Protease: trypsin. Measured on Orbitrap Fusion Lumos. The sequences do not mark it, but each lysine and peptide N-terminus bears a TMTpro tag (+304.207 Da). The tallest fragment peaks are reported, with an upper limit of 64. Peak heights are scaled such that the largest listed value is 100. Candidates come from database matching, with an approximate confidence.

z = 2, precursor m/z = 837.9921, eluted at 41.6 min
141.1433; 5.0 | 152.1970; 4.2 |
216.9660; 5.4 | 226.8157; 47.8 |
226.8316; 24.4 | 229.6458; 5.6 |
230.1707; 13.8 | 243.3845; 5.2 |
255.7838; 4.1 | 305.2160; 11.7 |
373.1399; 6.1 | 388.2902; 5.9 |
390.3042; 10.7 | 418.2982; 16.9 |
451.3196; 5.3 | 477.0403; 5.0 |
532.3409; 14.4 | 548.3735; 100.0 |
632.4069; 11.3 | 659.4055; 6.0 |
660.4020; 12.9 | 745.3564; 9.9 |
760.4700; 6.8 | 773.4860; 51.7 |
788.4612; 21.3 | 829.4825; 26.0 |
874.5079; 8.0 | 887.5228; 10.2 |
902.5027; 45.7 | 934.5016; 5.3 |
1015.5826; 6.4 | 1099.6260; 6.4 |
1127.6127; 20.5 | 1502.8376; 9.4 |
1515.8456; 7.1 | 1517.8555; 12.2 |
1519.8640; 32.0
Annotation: 305.2160 -> intact tag, 390.3042 -> a1, 418.2982 -> b1, 451.3196 -> y1, 532.3409 -> b2, 548.3735 -> y2, 632.4069 -> a3, 659.4055 -> y3-17, 660.4020 -> b3, 773.4860 -> y4, 788.4612 -> b4, 829.4825 -> precursor-17^2, 874.5079 -> a5, 887.5228 -> y5, 902.5027 -> b5, 1015.5826 -> y6, 1127.6127 -> b7
Assignment: LNQQNPQPK
Confidence: almost certain, 99%
Elemental formula: C61[13C]14H125N17[15N]4O21
Calculated mass: 1673.9710 Da
Precursor mass error: -0.8 ppm
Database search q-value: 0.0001
Observed mass: 1673.970 Da